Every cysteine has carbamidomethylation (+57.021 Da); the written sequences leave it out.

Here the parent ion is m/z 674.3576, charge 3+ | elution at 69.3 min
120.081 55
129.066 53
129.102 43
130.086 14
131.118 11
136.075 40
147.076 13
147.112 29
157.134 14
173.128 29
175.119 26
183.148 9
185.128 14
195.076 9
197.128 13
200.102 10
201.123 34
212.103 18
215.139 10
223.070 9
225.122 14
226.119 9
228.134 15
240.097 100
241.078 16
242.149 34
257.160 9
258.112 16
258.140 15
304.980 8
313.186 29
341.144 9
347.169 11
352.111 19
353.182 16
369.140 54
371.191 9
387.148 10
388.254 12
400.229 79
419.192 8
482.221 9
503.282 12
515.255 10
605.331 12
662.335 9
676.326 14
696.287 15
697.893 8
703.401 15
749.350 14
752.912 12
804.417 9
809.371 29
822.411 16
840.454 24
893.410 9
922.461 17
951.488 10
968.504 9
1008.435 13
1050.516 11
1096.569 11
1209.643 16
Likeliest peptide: EQELQAIIQQHSIDLQK
Probability correct: 99%
Mods: none; Elemental formula: C87H145N25O30; Theoretical neutral mass: 2020.0589 Da; Cleavages seen: 10 of 16; From protein: Golgin subfamily A member 1 (Golga1, Q9CW79); Protein positions: 265-281; Organism: Mus musculus; Neutral mass: 2020.051 Da; Residues whose order the peaks leave open: E1-Q2, L4-I7, S12-I13, L15-Q16
Fragment ions:
y1+	147.11
y3+	388.25
y4+	503.28
y6+	703.40
y7+	840.45
y8+	968.50
y9+	1096.57
y10+	1209.64
y10++	605.33
b2+	258.11
b3+	387.15
y1-H2O+	129.10
y1-NH3+	130.09
y2-H2O+	257.16
y2-NH3+	258.14
y8-NH3+	951.49
y13-NH3++	752.91
b2-H2O+	240.10
b2-NH3+	241.08
b3-H2O+	369.14
b4-H2O+	482.22
int(LQA)	313.19
int(QEL-H2O)	353.18
int(QEL)	371.19

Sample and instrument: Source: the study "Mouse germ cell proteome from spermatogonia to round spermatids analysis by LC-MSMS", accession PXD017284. The sample was taken from Mus musculus. The sample: material: male germ cells; fraction: fraction 2. Proteins were cut into peptides with trypsin. The mass spectrometer used was Q Exactive HF, with HCD as the fragmentation method.